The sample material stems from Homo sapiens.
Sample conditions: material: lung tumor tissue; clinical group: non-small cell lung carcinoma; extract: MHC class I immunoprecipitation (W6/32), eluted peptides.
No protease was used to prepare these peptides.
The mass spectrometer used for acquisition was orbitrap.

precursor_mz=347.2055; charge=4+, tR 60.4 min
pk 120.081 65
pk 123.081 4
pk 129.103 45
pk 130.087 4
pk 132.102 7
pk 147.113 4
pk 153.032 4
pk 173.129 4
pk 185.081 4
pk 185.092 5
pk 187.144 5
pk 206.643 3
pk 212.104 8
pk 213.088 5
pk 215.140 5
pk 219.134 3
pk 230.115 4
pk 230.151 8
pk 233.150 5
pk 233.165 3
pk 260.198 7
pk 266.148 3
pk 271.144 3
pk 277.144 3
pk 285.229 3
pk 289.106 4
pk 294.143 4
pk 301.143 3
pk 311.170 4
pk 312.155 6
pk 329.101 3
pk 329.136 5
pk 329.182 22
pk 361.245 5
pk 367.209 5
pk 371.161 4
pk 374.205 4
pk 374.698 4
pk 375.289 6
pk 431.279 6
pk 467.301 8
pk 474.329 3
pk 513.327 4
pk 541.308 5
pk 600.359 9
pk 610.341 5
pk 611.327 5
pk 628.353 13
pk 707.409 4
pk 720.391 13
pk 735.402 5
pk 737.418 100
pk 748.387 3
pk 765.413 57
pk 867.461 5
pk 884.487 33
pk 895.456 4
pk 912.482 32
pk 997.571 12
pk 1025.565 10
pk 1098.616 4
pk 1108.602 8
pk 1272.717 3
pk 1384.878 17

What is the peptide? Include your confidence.
* RVRESHFLTKL [99%]

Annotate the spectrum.
120.081 [b2-NH3 2+], 132.102 [y1], 206.643 [b3 2+], 260.198 [y2], 361.245 [y3], 374.205 [b6-H2O 2+], 374.698 [b6-NH3 2+], 474.329 [y4], 600.359 [a5], 610.341 [b5-H2O], 611.327 [b5-NH3], 628.353 [b5], 737.418 [a6], 748.387 [b6-NH3], 765.413 [b6], 884.487 [a7], 895.456 [b7-NH3], 912.482 [b7], 997.571 [a8], 1025.565 [b8], 1108.602 [b9-H2O]

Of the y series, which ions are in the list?
y1, y2, y3 and y4.

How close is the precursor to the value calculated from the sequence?
Taking 347.2058 as the calculated m/z, the error equals -0.7 ppm.